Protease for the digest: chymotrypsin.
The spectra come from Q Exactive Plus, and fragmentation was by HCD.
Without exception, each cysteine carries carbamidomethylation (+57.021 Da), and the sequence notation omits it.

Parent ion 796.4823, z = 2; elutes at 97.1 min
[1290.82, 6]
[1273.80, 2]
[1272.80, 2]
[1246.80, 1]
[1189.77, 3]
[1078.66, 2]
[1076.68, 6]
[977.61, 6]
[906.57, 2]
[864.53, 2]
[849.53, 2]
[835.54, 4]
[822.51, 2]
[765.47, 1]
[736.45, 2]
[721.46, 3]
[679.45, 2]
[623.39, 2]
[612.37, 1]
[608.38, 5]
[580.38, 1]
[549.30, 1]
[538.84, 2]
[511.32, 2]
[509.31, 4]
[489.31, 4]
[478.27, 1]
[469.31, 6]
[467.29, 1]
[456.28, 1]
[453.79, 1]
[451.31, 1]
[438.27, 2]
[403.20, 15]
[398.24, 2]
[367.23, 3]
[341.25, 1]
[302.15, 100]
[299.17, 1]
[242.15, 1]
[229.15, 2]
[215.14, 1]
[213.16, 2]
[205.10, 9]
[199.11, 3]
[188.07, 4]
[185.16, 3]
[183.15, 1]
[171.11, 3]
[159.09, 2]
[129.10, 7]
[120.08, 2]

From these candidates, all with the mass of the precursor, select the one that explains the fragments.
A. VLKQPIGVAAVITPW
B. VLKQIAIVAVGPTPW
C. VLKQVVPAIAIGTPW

The answer is A.

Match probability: 0.99
Peak labels: y2 = 302.15, y3 = 403.20, y1 = 205.10, b11 = 1076.68, b13 = 1290.82, b4 = 469.31, b10 = 977.61, b8 = 835.54, internal PIGVAA = 509.31, b10^2+ = 489.31, internal TP = 199.11, b12 = 1189.77, a2 = 185.16, internal PIGV = 367.23, internal IG = 171.11, b9 = 906.57, b13-NH3 = 1273.80, b13-H2O = 1272.80, internal PIGVA = 438.27, b11^2+ = 538.84, W immonium = 159.09, b6 = 679.45, b2 = 213.16, internal VAA = 242.15, b4-H2O = 451.31, internal IT = 215.14, b3 = 341.25, b9^2+ = 453.79, internal LKQP = 467.29, internal GVAA = 299.17